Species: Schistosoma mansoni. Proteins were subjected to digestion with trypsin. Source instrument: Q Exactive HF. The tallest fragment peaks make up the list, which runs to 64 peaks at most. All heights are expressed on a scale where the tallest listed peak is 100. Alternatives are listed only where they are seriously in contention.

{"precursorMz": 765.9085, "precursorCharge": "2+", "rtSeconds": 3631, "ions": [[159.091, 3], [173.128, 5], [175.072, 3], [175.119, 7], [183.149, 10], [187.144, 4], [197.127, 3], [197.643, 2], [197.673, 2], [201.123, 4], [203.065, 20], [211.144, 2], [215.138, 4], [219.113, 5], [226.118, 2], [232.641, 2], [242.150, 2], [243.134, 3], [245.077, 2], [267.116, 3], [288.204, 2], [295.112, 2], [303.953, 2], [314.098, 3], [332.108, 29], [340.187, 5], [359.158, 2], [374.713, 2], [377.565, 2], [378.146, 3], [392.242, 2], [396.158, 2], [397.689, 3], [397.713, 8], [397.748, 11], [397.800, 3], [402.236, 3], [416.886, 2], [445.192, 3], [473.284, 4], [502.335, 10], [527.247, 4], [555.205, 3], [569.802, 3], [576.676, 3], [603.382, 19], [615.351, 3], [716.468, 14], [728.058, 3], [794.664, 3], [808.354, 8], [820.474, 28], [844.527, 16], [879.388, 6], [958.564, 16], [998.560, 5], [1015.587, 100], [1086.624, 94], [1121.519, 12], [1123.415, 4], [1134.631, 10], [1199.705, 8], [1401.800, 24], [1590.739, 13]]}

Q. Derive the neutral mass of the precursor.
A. Neutral mass = 2 × (m/z − 1.00728) = 1529.802 Da.

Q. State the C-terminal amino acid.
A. Arginine [R].

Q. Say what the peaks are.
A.
- a2, 175.072
- y1, 175.119
- IT-CO internal, 187.144
- IT-H2O internal, 197.127
- b2, 203.065
- IT internal, 215.138
- QI internal, 242.150
- EL internal, 243.134
- DE internal, 245.077
- y2, 288.204
- b3-H2O, 314.098
- b3, 332.108
- b4, 445.192
- y4, 502.335
- y5, 603.382
- y6, 716.468
- y7, 844.527
- y8, 958.564
- y9-NH3, 998.560
- y9, 1015.587
- y10, 1086.624
- y11, 1199.705

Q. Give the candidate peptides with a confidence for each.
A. SDELAGNQITTLLR
Certainty: very strong
Competing matches: none found

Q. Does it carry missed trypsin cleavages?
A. Missed cleavages: none.